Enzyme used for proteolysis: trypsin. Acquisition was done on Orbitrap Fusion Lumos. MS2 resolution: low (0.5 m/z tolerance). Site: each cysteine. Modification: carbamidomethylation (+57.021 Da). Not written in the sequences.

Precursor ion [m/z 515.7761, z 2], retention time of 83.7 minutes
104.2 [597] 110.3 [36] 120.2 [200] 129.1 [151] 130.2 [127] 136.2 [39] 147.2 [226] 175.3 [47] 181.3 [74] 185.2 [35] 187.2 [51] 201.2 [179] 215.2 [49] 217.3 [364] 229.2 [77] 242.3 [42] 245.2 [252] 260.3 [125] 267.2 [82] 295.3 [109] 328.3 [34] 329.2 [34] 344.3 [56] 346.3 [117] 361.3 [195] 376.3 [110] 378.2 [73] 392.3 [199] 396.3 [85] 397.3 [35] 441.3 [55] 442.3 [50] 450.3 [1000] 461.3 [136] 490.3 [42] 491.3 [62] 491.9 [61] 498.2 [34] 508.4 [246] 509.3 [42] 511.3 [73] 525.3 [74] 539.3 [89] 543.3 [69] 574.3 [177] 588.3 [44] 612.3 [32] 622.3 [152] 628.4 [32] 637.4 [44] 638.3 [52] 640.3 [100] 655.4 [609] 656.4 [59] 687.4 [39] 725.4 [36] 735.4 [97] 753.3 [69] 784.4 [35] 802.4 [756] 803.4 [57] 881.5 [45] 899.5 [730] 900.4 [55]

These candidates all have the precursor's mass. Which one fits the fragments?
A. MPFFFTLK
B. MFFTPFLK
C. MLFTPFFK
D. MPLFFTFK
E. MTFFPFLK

MPFFFTLK, listed as A.

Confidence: 0.99
Annotation: {"147.2": "y1 +K", "260.3": "y2 +L", "361.3": "y3 +T", "508.4": "y4 +F", "655.4": "y5 +F", "328.3": "y5++", "802.4": "y6 +F", "899.5": "y7 +P", "450.3": "y7++", "229.2": "b2 +MP", "376.3": "b3 +F", "129.1": "y1-H2O", "242.3": "y2-H2O", "344.3": "y3-NH3", "490.3": "y4-H2O", "491.3": "y4-NH3", "637.4": "y5-H2O", "638.3": "y5-NH3", "784.4": "y6-H2O", "881.5": "y7-H2O", "753.3": "b6-H2O", "201.2": "a2", "120.2": "imm. F", "509.3": "y4 iso1", "656.4": "y5 iso1", "803.4": "y6 iso1", "900.4": "y7 iso1"}